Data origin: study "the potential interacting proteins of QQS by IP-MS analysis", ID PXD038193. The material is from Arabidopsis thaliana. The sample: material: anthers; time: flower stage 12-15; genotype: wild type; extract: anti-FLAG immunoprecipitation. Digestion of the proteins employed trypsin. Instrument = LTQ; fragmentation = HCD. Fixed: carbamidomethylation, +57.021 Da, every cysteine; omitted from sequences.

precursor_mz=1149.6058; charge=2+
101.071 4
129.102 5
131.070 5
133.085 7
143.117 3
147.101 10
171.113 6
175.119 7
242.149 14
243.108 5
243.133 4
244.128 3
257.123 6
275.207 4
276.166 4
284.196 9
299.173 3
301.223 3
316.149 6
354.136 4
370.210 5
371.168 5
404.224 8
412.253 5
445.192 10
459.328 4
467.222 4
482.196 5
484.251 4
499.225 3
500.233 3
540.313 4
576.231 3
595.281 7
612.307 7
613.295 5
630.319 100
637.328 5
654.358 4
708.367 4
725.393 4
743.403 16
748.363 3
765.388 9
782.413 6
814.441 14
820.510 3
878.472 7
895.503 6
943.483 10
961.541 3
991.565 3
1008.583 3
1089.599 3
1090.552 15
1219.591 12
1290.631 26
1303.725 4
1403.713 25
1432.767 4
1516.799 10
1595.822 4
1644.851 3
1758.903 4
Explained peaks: 175.12 is y1 +R, 276.17 is y2 +T, 404.22 is y3 +Q, 630.32 is y5 +PE, 743.40 is y6 +L, 814.44 is y7 +A, 943.48 is y8 +E, 1090.55 is y9 +F, 1219.59 is y10 +E, 1290.63 is y11 +A, 1403.71 is y12 +I, 1516.80 is y13 +I, 1644.85 is y14 +Q, 1758.90 is y15 +N, 171.11 is b2 +GI, 284.20 is b3 +L, 412.25 is b4 +Q, 540.31 is b5 +Q, 654.36 is b6 +N, 782.41 is b7 +Q, 895.50 is b8 +I, 1008.58 is b9 +I, 612.31 is y5-H2O, 613.30 is y5-NH3, 725.39 is y6-H2O, 637.33 is b6-NH3, 765.39 is b7-NH3, 878.47 is b8-NH3, 143.12 is a2, 242.15 is int. LQ, 243.11 is int. QN, 257.12 is int. QQ, 370.21 is int. LQQ, 371.17 is int. QQN, 484.25 is int. LQQN, 499.23 is int. QQNQ, 101.07 is Imm-Q
Sequence: GILQQNQIIAEFEALPEQTR
Assignment confidence: 99%
Modifications: none | Formula: C101H164N28O33 | Mass error: -2.0 ppm | Intensity explained: 76% | Order not fixed by the main ion series: G1-I2, P16-E17